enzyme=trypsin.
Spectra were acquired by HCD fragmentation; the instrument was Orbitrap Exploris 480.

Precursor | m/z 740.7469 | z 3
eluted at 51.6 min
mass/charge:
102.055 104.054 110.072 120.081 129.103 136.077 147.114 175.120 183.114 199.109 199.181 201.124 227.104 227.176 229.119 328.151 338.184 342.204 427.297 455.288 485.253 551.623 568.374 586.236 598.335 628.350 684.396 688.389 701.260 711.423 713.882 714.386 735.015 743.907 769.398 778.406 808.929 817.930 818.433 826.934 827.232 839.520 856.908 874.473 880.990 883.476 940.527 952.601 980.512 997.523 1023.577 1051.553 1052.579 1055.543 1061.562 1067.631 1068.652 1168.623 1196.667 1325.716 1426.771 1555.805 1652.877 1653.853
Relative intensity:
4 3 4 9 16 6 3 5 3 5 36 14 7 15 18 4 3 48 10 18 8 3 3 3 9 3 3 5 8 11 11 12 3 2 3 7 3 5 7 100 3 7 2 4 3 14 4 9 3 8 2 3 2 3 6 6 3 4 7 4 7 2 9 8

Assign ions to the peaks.
- 175.120: y1
- 338.184: y2
- 485.253: y3
- 598.335: y4
- 711.423: y5
- 839.520: y6
- 952.601: y7
- 1067.631: y8
- 1196.667: y9
- 1325.716: y10
- 1426.771: y11
- 713.882: y11(2+)
- 1555.805: y12
- 778.406: y12(2+)
- 826.934: y13(2+)
- 883.476: y14(2+)
- 997.523: y16(2+)
- 227.176: b2
- 342.204: b3
- 455.288: b4
- 568.374: b5
- 769.398: y12-H2O(2+)
- 817.930: y13-H2O(2+)
- 874.473: y14-H2O(2+)
- 199.181: a2
- 427.297: a4
- 199.109: internal PE-CO
- 201.124: internal ID-CO
- 227.104: internal PE
- 229.119: internal ID
- 328.151: internal PET
- 586.236: internal PETEE
- 102.055: Imm-E
- 120.081: Imm-F
- 136.077: Imm-Y
- 714.386: y11(2+) 13C
- 818.433: y13-H2O(2+) 13C

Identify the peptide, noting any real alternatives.
IIDLLPETEEDLKIIFYR
Confidence in the match: 0.99

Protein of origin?
DNA-directed RNA polymerase subunit Rpo4 (rpoF, Q6M126, Methanococcus maripaludis), residues 72 to 89.

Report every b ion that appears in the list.
b2, b3, b4 and b5.